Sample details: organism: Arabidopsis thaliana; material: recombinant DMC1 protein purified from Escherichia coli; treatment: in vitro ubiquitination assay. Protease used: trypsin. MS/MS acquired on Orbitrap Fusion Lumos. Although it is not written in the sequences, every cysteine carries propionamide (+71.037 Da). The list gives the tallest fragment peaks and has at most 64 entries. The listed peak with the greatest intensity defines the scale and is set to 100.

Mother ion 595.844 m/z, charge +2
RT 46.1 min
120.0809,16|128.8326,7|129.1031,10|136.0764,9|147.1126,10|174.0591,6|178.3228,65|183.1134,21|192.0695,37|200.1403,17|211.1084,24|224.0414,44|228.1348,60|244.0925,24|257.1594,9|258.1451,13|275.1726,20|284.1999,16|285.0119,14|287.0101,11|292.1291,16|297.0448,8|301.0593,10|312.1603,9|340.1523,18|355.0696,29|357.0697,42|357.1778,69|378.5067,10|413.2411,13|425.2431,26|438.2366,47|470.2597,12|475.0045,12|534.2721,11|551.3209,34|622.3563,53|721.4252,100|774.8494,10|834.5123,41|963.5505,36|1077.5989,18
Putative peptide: LNEIVAIYQK (99%)
Theoretical neutral mass: 1189.6707 Da
Matched intensity: 63%
Bond coverage: 9 of 9
Measured neutral mass: 1189.673 Da
Annotation:
mz,ion
721.4252,y6
357.1778,b3
228.1348,b2
622.3563,y5
438.2366,y3
834.5123,y7
963.5505,y8
551.3209,y4
244.0925,NE internal
211.1084,b2-NH3
275.1726,y2
340.1523,b3-NH3
1077.5989,y9
200.1403,a2
292.1291,YQ internal
284.1999,IVA internal
413.2411,EIVA internal
258.1451,y2-NH3
470.2597,b4
147.1126,y1
129.1031,y1-H2O
257.1594,y2-H2O
136.0764,imm(Y)